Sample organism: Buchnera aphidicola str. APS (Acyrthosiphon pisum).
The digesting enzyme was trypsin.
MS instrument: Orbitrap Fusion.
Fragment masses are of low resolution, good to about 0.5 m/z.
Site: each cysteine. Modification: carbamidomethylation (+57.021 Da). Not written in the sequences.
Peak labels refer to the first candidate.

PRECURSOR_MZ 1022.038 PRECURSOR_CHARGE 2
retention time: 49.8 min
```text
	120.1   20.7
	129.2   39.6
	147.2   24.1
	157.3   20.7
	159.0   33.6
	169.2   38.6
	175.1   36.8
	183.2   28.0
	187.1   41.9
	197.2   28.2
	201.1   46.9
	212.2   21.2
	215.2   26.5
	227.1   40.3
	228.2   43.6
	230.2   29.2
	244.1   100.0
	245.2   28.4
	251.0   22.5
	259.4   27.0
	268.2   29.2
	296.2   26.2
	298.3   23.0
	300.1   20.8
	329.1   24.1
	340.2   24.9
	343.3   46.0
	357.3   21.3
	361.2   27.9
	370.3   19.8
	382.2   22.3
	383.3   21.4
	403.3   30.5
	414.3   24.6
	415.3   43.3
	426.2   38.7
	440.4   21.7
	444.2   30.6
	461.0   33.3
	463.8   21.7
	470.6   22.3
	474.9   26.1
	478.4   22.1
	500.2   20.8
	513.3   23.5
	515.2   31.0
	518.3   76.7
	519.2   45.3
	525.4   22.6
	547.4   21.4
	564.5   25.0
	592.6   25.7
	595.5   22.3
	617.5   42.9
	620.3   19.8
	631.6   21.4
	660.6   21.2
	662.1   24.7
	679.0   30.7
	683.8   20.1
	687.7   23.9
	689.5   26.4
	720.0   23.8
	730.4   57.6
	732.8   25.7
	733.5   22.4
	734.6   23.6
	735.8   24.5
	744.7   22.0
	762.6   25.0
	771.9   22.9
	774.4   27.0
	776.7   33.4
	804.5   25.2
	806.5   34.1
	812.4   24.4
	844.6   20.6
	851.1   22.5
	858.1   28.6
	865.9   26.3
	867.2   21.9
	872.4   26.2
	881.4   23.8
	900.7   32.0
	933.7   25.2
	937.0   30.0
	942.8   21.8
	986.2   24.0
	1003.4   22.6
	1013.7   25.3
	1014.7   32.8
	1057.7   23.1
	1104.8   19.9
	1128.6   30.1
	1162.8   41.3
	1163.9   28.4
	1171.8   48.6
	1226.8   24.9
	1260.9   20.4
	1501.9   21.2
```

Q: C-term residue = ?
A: The residue is arginine (R).

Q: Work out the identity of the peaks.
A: [(159.0, "a2"), (169.2, "b2-H2O"), (175.1, "y1"), (187.1, "b2"), (244.1, "b3"), (329.1, "a4"), (357.3, "b4"), (426.2, "b5-H2O"), (444.2, "b5"), (500.2, "y5-H2O"), (518.3, "y5"), (617.5, "y6"), (730.4, "y7"), (872.4, "b9"), (900.7, "y17²⁺"), (1057.7, "y10"), (1171.8, "y11")]

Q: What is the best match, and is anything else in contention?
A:
1) DAGLSVTDINDVILVGGQTR (0.99)

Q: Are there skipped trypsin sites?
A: None.

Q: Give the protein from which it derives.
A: Chaperone protein DnaK (dnaK, O32464), residues 326 to 345.

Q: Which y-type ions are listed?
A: y1, y5, y6, y7, y10, y11 and y17.

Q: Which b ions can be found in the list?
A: b2, b3, b4, b5 and b9.